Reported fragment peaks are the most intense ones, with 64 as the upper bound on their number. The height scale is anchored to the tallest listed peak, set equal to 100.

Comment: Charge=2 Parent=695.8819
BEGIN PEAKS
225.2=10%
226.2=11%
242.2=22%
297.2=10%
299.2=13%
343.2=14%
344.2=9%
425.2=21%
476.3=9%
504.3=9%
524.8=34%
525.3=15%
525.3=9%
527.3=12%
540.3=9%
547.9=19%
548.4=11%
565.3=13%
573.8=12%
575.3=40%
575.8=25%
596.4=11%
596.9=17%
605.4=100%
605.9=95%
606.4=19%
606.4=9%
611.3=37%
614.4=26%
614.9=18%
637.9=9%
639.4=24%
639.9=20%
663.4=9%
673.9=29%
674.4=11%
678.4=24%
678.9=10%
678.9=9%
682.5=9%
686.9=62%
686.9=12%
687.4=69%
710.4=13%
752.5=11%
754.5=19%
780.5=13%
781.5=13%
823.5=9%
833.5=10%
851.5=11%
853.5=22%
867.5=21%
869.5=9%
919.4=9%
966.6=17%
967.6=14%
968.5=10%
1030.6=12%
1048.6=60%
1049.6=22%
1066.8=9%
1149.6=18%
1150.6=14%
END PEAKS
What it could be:
  LQTPKIVADKDY (firm)
Modifications: none
Molecular formula: C63H103N15O20
Theoretical neutral mass: 1389.7504 Da
Explained intensity: 46%
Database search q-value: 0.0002
Species: Homo sapiens
Measured neutral mass: 1389.749 Da
Order not shown by the fragments: none
Peaks accounted for:
BEGIN PEAKS
225.2=10% = b2-NH3
226.2=11% = none
242.2=22% = b2
297.2=10% = y2
299.2=13% = none
343.2=14% = b3
344.2=9% = none
425.2=21% = y3
476.3=9% = y8++
504.3=9% = none
524.8=34% = y9++
525.3=15% = none
525.3=9% = none
527.3=12% = none
540.3=9% = y4
547.9=19% = none
548.4=11% = none
565.3=13% = none
573.8=12% = none
575.3=40% = y10++
575.8=25% = none
596.4=11% = none
596.9=17% = none
605.4=100% = b11++
605.9=95% = none
606.4=19% = none
606.4=9% = none
611.3=37% = y5
614.4=26% = none
614.9=18% = none
637.9=9% = none
639.4=24% = y11++
639.9=20% = none
663.4=9% = b6-H2O
673.9=29% = none
674.4=11% = none
678.4=24% = none
678.9=10% = none
678.9=9% = none
682.5=9% = none
686.9=62% = p-H2O++
686.9=12% = none
687.4=69% = none
710.4=13% = y6
752.5=11% = none
754.5=19% = none
780.5=13% = b7
781.5=13% = none
823.5=9% = y7
833.5=10% = b8-H2O
851.5=11% = b8
853.5=22% = none
867.5=21% = none
869.5=9% = none
919.4=9% = none
966.6=17% = b9
967.6=14% = none
968.5=10% = none
1030.6=12% = y9-H2O
1048.6=60% = y9
1049.6=22% = y9 13C
1066.8=9% = none
1149.6=18% = y10
1150.6=14% = y10 13C
END PEAKS

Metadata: The sample was obtained from Homo sapiens. The protease here was chymotrypsin. Spectrometer: timsTOF Pro 2. MS2 resolution: low (0.5 m/z tolerance).